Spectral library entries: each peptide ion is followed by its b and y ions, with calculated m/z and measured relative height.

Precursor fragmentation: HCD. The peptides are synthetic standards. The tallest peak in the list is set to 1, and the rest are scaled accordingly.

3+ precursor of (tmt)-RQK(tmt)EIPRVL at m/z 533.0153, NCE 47
132.102 <0.18> (y1)
193.639 <0.06> (b1 2+)
231.170 <0.24> (y2)
386.271 <0.45> (b1)
387.271 <0.15> (y3)
436.298 <0.15> (b3 2+)
484.324 <0.86> (y4)
500.819 <1.00> (b4 2+)
514.330 <0.25> (b2)
542.358 <0.10> (y7 2+)
557.361 <0.27> (b5 2+)
605.887 <0.72> (b6 2+)
606.387 <0.66> (y8 2+)
726.451 <0.15> (y6)
1211.767 <0.06> (y8)

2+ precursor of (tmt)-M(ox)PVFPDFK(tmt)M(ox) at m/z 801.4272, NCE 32
377.206 <1.00> (b1)
441.733 <0.04> (y5 2+)
474.258 <0.02> (b2)
515.267 <0.06> (y6 2+)
523.311 <0.08> (y2)
573.327 <0.16> (b3)
613.328 <0.09> (y8 2+)
670.380 <0.35> (y3)
718.904 <0.25> (b8 2+)
720.395 <0.31> (b4)
785.406 <0.04> (y4)
882.459 <0.58> (y5)
932.475 <0.28> (b6)
1029.528 <0.22> (y6)
1079.543 <0.03> (b7)
1128.596 <0.04> (y7)
1225.649 <0.80> (y8)

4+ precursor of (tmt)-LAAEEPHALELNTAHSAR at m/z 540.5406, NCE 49
175.119 <0.33> (y1)
235.627 <0.14> (y4 2+)
246.156 <0.09> (y2)
271.146 <0.01> (y5 2+)
333.188 <0.37> (y3)
343.254 <0.28> (b1)
414.291 <0.43> (b2)
470.247 <0.33> (y4)
485.328 <0.46> (b3)
489.266 <0.56> (b7 2+)
524.785 <0.22> (b8 2+)
541.284 <0.17> (y5)
581.327 <0.05> (b9 2+)
614.371 <0.61> (b4)
642.332 <0.09> (y6)
645.848 <0.05> (b10 2+)
743.414 <1.00> (b5)
756.375 <0.08> (y7)
840.466 <0.23> (b6)
869.459 <0.06> (y8)
977.525 <0.02> (b7)
998.501 <0.06> (y9)
1111.585 <0.03> (y10)
1182.623 <0.04> (y11)

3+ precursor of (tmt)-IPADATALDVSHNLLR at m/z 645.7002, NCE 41
175.119 <0.24> (y1)
288.203 <0.06> (y2)
326.698 <0.11> (y5 2+)
343.254 <0.72> (b1)
370.214 <0.07> (y6 2+)
401.287 <0.07> (y3)
419.748 <0.02> (y7 2+)
440.307 <0.02> (b2)
477.262 <0.02> (y8 2+)
511.344 <0.24> (b3)
515.330 <0.24> (y4)
533.804 <0.02> (y9 2+)
626.371 <1.00> (b4)
652.389 <0.20> (y5)
697.408 <0.42> (b5)
739.421 <0.43> (y6)
798.456 <0.21> (b6)
838.489 <0.33> (y7)
869.493 <0.17> (b7)
953.516 <0.38> (y8)
982.577 <0.01> (b8)
1066.600 <0.16> (y9)
1097.604 <0.07> (b9)
1137.637 <0.09> (y10)
1238.685 <0.02> (y11)

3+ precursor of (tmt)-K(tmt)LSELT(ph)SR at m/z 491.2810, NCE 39
175.119 <0.92> (y1)
262.151 <0.40> (y2)
294.218 <0.29> (b1 2+)
350.760 <0.18> (b2 2+)
394.276 <0.23> (b3 2+)
458.797 <1.00> (b4 2+)
515.339 <0.30> (b5 2+)
649.362 <0.04> (b7 2+)
916.587 <0.04> (b4)

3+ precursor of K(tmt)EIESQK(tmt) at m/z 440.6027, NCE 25
244.158 <0.09> (b2 2+)
252.671 <0.06> (y2 2+)
296.187 <0.14> (y3 2+)
365.221 <0.04> (b4 2+)
376.276 <0.57> (y1)
487.308 <1.00> (b2)
504.334 <0.26> (y2)
591.366 <0.57> (y3)
600.392 <0.50> (b3)
720.409 <0.13> (y4)
729.434 <0.28> (b4)
816.466 <0.03> (b5)

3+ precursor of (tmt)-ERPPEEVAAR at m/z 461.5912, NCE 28
175.119 <0.51> (y1)
246.156 <0.07> (y2)
258.161 <0.23> (b2 2+)
317.193 <0.22> (y3)
359.213 <0.05> (b1)
386.203 <0.06> (y7 2+)
416.262 <0.43> (y4)
419.735 <0.35> (b5 2+)
434.730 <0.43> (y8 2+)
484.256 <0.38> (b6 2+)
512.780 <0.08> (y9 2+)
515.314 <0.11> (b2)
533.790 <0.30> (b7 2+)
545.304 <0.46> (y5)
569.309 <1.00> (b8 2+)
604.827 <0.97> (b9 2+)
674.347 <0.10> (y6)
771.400 <0.14> (y7)
868.452 <0.13> (y8)